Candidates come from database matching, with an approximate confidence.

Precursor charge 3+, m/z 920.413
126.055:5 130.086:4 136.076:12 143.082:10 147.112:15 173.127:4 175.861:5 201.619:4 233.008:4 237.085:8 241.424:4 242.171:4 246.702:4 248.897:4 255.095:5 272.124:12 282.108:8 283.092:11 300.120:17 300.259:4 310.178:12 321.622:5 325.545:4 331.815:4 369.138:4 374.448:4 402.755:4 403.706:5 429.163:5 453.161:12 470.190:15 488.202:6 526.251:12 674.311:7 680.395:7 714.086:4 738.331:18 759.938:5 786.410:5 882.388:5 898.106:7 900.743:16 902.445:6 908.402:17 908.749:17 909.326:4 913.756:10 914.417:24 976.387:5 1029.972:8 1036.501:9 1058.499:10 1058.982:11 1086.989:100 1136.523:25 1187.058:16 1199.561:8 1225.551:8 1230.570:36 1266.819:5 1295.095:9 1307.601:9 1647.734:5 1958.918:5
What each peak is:
147.112: y1
310.178: y2
526.251: y4
738.331: y6
1036.501: y9
1199.561: y10
1029.972: y17(2+)
1058.499: y18(2+)
1086.989: y19(2+)
1136.523: y20(2+)
1187.058: y21(2+)
1230.570: y22(2+)
1295.095: y23(2+)
300.120: b2
488.202: b4
1225.551: b22(2+)
130.086: y1-NH3
282.108: b2-H2O
283.092: b2-NH3
369.138: b3-H2O
470.190: b4-H2O
882.388: b16-NH3(2+)
143.082: a1
272.124: a2
914.417: precursor-H2O(3+)
429.163: int. PDSE
136.076: imm. Y
Possible sequences:
  [+42.0106]-QESTVGGGTTRHC[+57.0215]FYGLQPDSEYK: confident, 99%
Calculated mass: 2758.2293 Da | Protein match: Collagen alpha-1(XIV) chain (COL14A1, Q05707) | Location: 961-984 | Residues whose order the peaks leave open: G8-F14, G16-Q18, P19-D20, S21-E22

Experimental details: Sample organism: Homo sapiens. Enzyme: trypsin. Peptides were fragmented with HCD.